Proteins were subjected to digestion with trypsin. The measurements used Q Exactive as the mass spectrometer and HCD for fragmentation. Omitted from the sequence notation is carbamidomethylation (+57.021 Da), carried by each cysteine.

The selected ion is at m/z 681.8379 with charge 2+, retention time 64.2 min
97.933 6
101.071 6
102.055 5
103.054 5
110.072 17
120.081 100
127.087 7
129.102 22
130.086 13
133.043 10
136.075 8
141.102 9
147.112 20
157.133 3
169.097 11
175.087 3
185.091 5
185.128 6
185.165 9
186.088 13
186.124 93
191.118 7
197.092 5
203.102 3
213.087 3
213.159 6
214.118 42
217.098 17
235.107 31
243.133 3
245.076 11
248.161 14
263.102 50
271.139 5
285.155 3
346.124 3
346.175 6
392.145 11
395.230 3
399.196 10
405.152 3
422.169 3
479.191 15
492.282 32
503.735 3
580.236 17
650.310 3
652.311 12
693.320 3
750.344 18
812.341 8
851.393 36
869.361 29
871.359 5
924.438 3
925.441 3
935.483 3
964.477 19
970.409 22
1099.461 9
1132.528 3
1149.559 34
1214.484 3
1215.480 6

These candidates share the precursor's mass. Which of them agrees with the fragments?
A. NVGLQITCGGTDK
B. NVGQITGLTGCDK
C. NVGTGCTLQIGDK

B.

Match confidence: secure, 99%
Assigned peaks: 186.124 = a2, 214.118 = b2, 851.393 = y8, 1149.559 = y11, 129.102 = y1-H2O, 147.112 = y1, 964.477 = y9, 750.344 = y7, 580.236 = y5, 479.191 = y4, 130.086 = y1-NH3, 133.043 = imm C(cam), 399.196 = b4, 101.071 = imm Q, 197.092 = b2-NH3, 271.139 = b3, 693.320 = y6, 285.155 = internal VGQ, 1132.528 = y11-NH3, 422.169 = y3